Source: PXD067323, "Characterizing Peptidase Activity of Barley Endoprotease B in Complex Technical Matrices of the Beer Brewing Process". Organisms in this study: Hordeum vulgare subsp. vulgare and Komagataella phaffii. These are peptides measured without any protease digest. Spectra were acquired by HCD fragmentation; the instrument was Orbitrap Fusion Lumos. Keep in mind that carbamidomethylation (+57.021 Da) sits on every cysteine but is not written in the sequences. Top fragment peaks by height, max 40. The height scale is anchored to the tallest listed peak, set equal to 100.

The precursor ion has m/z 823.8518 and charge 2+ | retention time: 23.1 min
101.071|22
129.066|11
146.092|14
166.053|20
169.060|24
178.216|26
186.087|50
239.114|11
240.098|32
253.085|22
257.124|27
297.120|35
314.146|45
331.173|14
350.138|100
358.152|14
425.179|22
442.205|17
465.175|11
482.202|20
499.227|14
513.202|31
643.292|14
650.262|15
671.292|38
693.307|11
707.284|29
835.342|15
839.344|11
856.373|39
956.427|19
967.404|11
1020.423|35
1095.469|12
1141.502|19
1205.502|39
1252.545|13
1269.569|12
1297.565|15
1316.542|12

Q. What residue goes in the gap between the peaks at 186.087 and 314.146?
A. The step is 128.059; glutamine (Q) has residue mass 128.059 and matches it.

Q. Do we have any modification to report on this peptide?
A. Yes: oxidation on M15.

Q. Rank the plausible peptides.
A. GQQQGQGQQGHYPSM(ox) [confident]

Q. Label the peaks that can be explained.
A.
  166.05 y1
  253.09 y2
  350.14 y3
  513.20 y4
  650.26 y5
  707.28 y6
  835.34 y7
  482.20 y8++
  1020.42 y9
  1205.50 y11
  186.09 b2
  314.15 b3
  442.21 b4
  499.23 b5
  1297.57 b12
  956.43 y9-CH4SO
  1141.50 y11-CH4SO
  1316.54 y12-NH3
  169.06 b2-NH3
  297.12 b3-NH3
  425.18 b4-NH3
  1269.57 a12
  257.12 int. QQ
  358.15 int. GHY
  101.07 imm Q

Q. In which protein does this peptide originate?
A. D hordein (A0A8I6WKF6, Hordeum vulgare), residues 400 to 414 (not unique: other genes encoding it, 2).